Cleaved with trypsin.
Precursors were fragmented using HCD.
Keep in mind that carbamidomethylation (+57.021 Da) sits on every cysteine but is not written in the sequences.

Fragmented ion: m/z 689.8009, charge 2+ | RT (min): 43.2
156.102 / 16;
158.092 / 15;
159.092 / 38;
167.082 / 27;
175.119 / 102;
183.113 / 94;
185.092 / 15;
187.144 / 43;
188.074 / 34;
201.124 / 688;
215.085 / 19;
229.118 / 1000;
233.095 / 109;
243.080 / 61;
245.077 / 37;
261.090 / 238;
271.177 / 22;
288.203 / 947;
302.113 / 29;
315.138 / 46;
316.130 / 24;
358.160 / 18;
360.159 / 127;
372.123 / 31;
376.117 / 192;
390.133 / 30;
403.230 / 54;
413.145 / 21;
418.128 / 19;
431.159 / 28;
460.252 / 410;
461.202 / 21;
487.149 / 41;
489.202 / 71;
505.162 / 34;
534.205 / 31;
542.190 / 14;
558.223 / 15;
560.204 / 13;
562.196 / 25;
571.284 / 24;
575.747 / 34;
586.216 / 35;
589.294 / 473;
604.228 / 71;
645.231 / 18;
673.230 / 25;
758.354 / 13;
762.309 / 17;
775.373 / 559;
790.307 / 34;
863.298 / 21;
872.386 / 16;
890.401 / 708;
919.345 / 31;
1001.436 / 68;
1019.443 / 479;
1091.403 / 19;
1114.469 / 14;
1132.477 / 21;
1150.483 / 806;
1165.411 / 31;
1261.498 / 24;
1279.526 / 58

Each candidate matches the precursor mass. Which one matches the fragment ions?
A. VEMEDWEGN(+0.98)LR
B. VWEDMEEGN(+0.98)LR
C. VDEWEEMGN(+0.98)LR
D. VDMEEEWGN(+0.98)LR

Choose A, VEMEDWEGN(+0.98)LR. Tally of matched b and y ions: 18 for A, 9 for B, 7 for C and 9 for D.

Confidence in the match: very strong, 99%
What each peak is: y1-NH3 158.09 | imm. W 159.09 | y1 175.12 | a2 201.12 | b2 229.12 | EM-CO internal 233.10 | EM-H2O internal 243.08 | ED internal 245.08 | EM internal 261.09 | y2-NH3 271.18 | y2 288.20 | DW internal 302.11 | WE internal 316.13 | b3 360.16 | EME-H2O internal 372.12 | MED internal 376.12 | EME internal 390.13 | y3 403.23 | EDW-H2O internal 413.15 | EDW internal 431.16 | y4 460.25 | b4 489.20 | EMED internal 505.16 | MEDW internal 562.20 | y5-H2O 571.28 | y9²⁺ 575.75 | b5-H2O 586.22 | y5 589.29 | b5 604.23 | y6-NH3 758.35 | a6 762.31 | y6 775.37 | b6 790.31 | y7-H2O 872.39 | y7 890.40 | b7 919.35 | y8-H2O 1001.44 | y8 1019.44 | b9 1091.40 | y9-H2O 1132.48 | y9 1150.48 | y10 1279.53